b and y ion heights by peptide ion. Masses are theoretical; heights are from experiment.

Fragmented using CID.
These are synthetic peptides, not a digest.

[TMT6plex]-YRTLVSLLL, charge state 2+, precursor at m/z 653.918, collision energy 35
245.186 : 3 = y(2)
382.237 : 1 = b(4)^2+
431.771 : 3 = b(5)^2+
457.805 : 3 = y(8)^2+
475.287 : 13 = b(6)^2+
531.829 : 61 = b(7)^2+
588.371 : 100 = b(8)^2+
763.466 : 1 = b(4)
862.535 : 5 = b(5)
914.603 : 3 = y(8)
949.567 : 4 = b(6)
1062.651 : 14 = b(7)
1175.735 : 2 = b(8)

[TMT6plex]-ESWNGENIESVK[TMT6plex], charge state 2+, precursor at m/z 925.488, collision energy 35
359.213 : 35 = b(1)
376.276 : 82 = y(1)
446.245 : 30 = b(2)
475.344 : 24 = y(2)
562.376 : 100 = y(3)
632.324 : 31 = b(3)
691.419 : 64 = y(4)
702.870 : 2 = y(10)^2+
746.367 : 53 = b(4)
803.389 : 16 = b(5)
804.503 : 33 = y(5)
918.546 : 31 = y(6)
932.431 : 27 = b(6)
1046.474 : 38 = b(7)
1047.588 : 30 = y(7)
1104.610 : 48 = y(8)
1159.558 : 47 = b(8)
1218.653 : 42 = y(9)
1288.601 : 72 = b(9)
1375.633 : 25 = b(10)
1404.732 : 22 = y(10)
1474.701 : 39 = b(11)
1491.764 : 42 = y(11)

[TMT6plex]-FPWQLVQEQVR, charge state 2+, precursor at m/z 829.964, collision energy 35
377.239 : 34 = b(1)
402.246 : 5 = y(3)
474.291 : 1 = b(2)
531.289 : 3 = y(4)
641.849 : 7 = y(10)^2+
659.347 : 8 = y(5)
660.371 : 5 = b(3)
758.416 : 9 = y(6)
788.429 : 9 = b(4)
871.500 : 10 = y(7)
901.513 : 9 = b(5)
999.558 : 7 = y(8)
1000.582 : 14 = b(6)
1128.640 : 5 = b(7)
1185.637 : 3 = y(9)
1257.683 : 7 = b(8)
1282.690 : 100 = y(10)
1385.741 : 3 = b(9)
1484.810 : 5 = b(10)

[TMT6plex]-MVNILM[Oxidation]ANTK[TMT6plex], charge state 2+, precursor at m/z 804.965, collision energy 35
361.211 : 33 = b(1)
376.276 : 33 = y(1)
460.279 : 33 = b(2)
574.322 : 67 = b(3)
662.403 : 33 = y(4)
687.406 : 100 = b(4)
922.523 : 33 = y(6)

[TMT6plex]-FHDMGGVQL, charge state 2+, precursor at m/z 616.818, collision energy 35
260.160 : 6 = y(2)
380.686 : 1 = b(4)^2+
409.197 : 1 = b(5)^2+
428.703 : 1 = y(8)^2+
437.708 : 19 = b(6)^2+
473.272 : 19 = y(5)
487.242 : 34 = b(7)^2+
514.298 : 3 = b(2)
551.271 : 100 = b(8)^2+
604.312 : 4 = y(6)
629.324 : 8 = b(3)
760.365 : 7 = b(4)
817.386 : 4 = b(5)
874.408 : 5 = b(6)
973.476 : 40 = b(7)

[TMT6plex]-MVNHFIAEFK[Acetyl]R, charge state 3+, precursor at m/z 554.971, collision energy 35
345.224 : 2 = y(2)
356.194 : 89 = b(4)^2+
361.211 : 1 = b(1)
429.728 : 100 = b(5)^2+
460.279 : 2 = b(2)
476.766 : 5 = y(7)^2+
486.270 : 28 = b(6)^2+
492.293 : 11 = y(3)
521.789 : 10 = b(7)^2+
545.296 : 2 = y(8)^2+
574.322 : 32 = b(3)
586.310 : 7 = b(8)^2+
621.336 : 19 = y(4)
659.844 : 2 = b(9)^2+
692.373 : 77 = y(5)
711.381 : 30 = b(4)
744.897 : 2 = b(10)^2+
805.457 : 71 = y(6)
858.449 : 1 = b(5)
952.525 : 13 = y(7)

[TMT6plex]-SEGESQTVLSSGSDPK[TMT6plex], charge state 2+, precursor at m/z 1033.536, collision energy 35
376.276 : 7 = y(1)
446.245 : 7 = b(2)
473.328 : 81 = y(2)
632.309 : 5 = b(4)
674.370 : 3 = y(11)^2+
719.341 : 3 = b(5)
732.409 : 3 = y(5)
819.441 : 6 = y(6)
847.399 : 6 = b(6)
875.439 : 1 = y(15)^2+
906.473 : 7 = y(7)
948.447 : 6 = b(7)
1047.516 : 6 = b(8)
1118.625 : 4 = y(9)
1160.600 : 13 = b(9)
1219.673 : 3 = y(10)
1247.632 : 6 = b(10)
1334.664 : 3 = b(11)
1347.732 : 1 = y(11)
1391.685 : 1 = b(12)
1434.764 : 3 = y(12)
1478.717 : 2 = b(13)
1563.806 : 2 = y(13)
1593.744 : 100 = b(14)
1620.828 : 1 = y(14)

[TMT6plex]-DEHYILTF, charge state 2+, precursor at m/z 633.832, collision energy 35
267.134 : 6 = y(2)
345.197 : 3 = b(1)
380.218 : 4 = y(3)
387.685 : 26 = b(4)^2+
444.227 : 77 = b(5)^2+
474.240 : 2 = b(2)
493.302 : 10 = y(4)
500.769 : 45 = b(6)^2+
551.293 : 100 = b(7)^2+
611.299 : 15 = b(3)
774.362 : 10 = b(4)
887.446 : 22 = b(5)
1000.530 : 8 = b(6)
1101.578 : 1 = b(7)

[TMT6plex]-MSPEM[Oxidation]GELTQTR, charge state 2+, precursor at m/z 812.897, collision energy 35
276.167 : 4 = y(2)
361.211 : 73 = b(1)
374.203 : 2 = y(6)^2+
402.714 : 2 = y(7)^2+
404.225 : 15 = y(3)
448.243 : 100 = b(2)
476.232 : 1 = y(8)^2+
505.273 : 17 = y(4)
545.295 : 3 = b(3)
589.280 : 5 = y(10)^2+
618.357 : 2 = y(5)
747.400 : 4 = y(6)
821.373 : 7 = b(5)
878.395 : 4 = b(6)
951.456 : 38 = y(8)
1007.438 : 48 = b(7)
1080.499 : 4 = y(9)
1120.522 : 21 = b(8)
1177.552 : 73 = y(10)
1221.569 : 15 = b(9)
1264.584 : 63 = y(11)
1349.628 : 8 = b(10)
1450.676 : 31 = b(11)

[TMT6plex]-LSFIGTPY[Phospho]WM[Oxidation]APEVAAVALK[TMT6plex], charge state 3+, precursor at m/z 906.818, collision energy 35
343.254 : 6 = b(1)
376.276 : 100 = y(1)
489.360 : 89 = y(2)
515.329 : 46 = y(8)^2+
560.397 : 77 = y(3)
563.855 : 14 = y(9)^2+
577.355 : 3 = b(3)
599.374 : 9 = y(10)^2+
659.465 : 43 = y(4)
672.892 : 9 = y(11)^2+
690.439 : 14 = b(4)
730.502 : 31 = y(5)
747.460 : 23 = b(5)
765.931 : 11 = y(12)^2+
801.540 : 34 = y(6)
848.508 : 51 = b(6)
887.446 : 94 = y(13)^2+
935.972 : 9 = y(14)^2+
945.561 : 9 = b(7)
986.496 : 23 = y(15)^2+
1015.007 : 6 = y(16)^2+
1029.651 : 14 = y(8)
1071.549 : 31 = y(17)^2+
1126.703 : 14 = y(9)
1145.083 : 6 = y(18)^2+
1188.590 : 6 = b(8)
1197.740 : 6 = y(10)
1374.670 : 6 = b(9)
1521.705 : 6 = b(10)
1592.742 : 34 = b(11)

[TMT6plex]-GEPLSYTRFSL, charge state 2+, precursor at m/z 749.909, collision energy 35
287.192 : 9 = b(1)
366.202 : 1 = y(3)
416.234 : 56 = b(2)
513.287 : 4 = b(3)
522.303 : 2 = y(4)
567.311 : 37 = b(8)^2+
623.351 : 5 = y(5)
626.371 : 24 = b(4)
640.845 : 8 = b(9)^2+
684.361 : 26 = b(10)^2+
713.403 : 17 = b(5)
786.414 : 6 = y(6)
873.446 : 10 = y(7)
876.466 : 16 = b(6)
977.514 : 9 = b(7)
986.531 : 3 = y(8)
1083.583 : 100 = y(9)
1212.626 : 4 = y(10)

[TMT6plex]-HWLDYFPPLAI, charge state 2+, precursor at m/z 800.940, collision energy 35
413.276 : 3 = y(4)
472.745 : 2 = b(5)^2+
510.329 : 61 = y(5)
546.279 : 10 = b(6)^2+
553.308 : 1 = b(2)
594.806 : 22 = b(7)^2+
643.332 : 8 = b(8)^2+
657.397 : 6 = y(6)
666.393 : 4 = b(3)
699.874 : 56 = b(9)^2+
735.393 : 89 = b(10)^2+
781.419 : 4 = b(4)
820.460 : 1 = y(7)
944.483 : 10 = b(5)
1091.551 : 100 = b(6)
1188.604 : 4 = b(7)

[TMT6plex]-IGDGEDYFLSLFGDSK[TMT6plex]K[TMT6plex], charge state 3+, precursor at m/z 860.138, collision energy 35
343.254 : 8 = b(1)
367.270 : 2 = y(2)^2+
376.276 : 17 = y(1)
400.276 : 7 = b(2)
410.786 : 79 = y(3)^2+
468.300 : 5 = y(4)^2+
496.811 : 9 = y(5)^2+
515.303 : 61 = b(3)
570.345 : 14 = y(6)^2+
572.324 : 5 = b(4)
626.887 : 15 = y(7)^2+
670.403 : 14 = y(8)^2+
701.367 : 10 = b(5)
726.945 : 19 = y(9)^2+
733.534 : 7 = y(2)
800.479 : 15 = y(10)^2+
816.394 : 56 = b(6)
820.566 : 26 = y(3)
882.011 : 28 = y(11)^2+
935.593 : 8 = y(4)
939.524 : 11 = y(12)^2+
979.457 : 30 = b(7)
992.614 : 34 = y(5)
1004.046 : 1 = y(13)^2+
1032.556 : 100 = y(14)^2+
1090.070 : 3 = y(15)^2+
1102.070 : 5 = b(16)^2+
1118.581 : 32 = y(16)^2+
1126.525 : 17 = b(8)
1139.682 : 25 = y(6)
1239.609 : 9 = b(9)
1252.767 : 8 = y(7)
1326.641 : 7 = b(10)
1339.799 : 9 = y(8)
1439.726 : 4 = b(11)
1452.883 : 4 = y(9)
1586.794 : 3 = b(12)
1643.815 : 1 = b(13)
1758.842 : 21 = b(14)
1763.014 : 1 = y(11)

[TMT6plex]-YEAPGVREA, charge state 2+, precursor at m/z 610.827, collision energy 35
375.199 : 3 = y(3)
393.234 : 39 = b(1)
474.267 : 1 = y(4)
501.782 : 87 = b(7)^2+
522.276 : 100 = b(2)
531.289 : 4 = y(5)
566.303 : 42 = b(8)^2+
593.313 : 80 = b(3)
628.341 : 52 = y(6)
690.366 : 3 = b(4)
699.378 : 93 = y(7)
747.387 : 38 = b(5)
828.421 : 42 = y(8)
846.456 : 45 = b(6)